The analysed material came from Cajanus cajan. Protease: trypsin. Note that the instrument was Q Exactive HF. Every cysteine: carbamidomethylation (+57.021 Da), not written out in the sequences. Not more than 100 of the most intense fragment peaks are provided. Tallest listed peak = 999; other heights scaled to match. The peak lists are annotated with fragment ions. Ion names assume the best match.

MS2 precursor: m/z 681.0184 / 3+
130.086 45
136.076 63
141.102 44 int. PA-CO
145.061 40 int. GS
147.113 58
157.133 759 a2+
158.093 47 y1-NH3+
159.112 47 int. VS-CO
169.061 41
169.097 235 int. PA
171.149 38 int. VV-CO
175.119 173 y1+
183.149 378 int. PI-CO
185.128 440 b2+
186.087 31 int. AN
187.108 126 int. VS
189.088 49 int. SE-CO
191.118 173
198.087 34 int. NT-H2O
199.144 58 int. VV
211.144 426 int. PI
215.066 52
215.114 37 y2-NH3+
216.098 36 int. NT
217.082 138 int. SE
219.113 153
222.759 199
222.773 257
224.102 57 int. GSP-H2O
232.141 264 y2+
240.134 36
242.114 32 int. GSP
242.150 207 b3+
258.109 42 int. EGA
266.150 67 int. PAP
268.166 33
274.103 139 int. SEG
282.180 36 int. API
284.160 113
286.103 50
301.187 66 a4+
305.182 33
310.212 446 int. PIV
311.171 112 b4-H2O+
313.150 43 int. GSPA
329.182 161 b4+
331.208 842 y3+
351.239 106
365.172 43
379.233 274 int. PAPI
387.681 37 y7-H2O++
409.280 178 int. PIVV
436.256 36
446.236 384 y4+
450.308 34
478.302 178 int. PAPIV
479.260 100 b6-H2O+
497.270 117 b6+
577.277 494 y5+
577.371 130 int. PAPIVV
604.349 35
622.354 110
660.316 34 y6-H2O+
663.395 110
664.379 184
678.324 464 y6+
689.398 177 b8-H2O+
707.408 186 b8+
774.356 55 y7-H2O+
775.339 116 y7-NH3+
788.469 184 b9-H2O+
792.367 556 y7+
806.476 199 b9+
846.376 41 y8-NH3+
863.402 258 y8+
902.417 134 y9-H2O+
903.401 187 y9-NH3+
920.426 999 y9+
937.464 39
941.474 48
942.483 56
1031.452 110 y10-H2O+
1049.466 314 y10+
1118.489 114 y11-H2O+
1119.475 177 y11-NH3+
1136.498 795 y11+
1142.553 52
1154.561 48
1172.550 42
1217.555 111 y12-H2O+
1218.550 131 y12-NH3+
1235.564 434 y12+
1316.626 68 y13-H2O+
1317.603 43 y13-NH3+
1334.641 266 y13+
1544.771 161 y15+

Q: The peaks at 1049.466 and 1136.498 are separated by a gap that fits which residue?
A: They sit 87.032 apart, and that matches serine (S) (residue mass 87.032).

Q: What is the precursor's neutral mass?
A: Computed: 2040.033 Da. Method: (m/z − 1.00728) × 3.

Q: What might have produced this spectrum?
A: ALGSPAPIVVSEGANTMDVGR
Probability: 99%

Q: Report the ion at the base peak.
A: The ion observed at m/z 920.426 is y9+. It represents the last 9 residues (GANTMDVGR), charge 1+.

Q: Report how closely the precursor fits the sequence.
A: The error is +1.2 ppm, given a calculated m/z of 681.0176.

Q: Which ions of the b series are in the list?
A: b2, b3, b4, b6, b8 and b9.

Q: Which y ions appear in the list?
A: y1, y2, y3, y4, y5, y6, y7, y8, y9, y10, y11, y12, y13 and y15.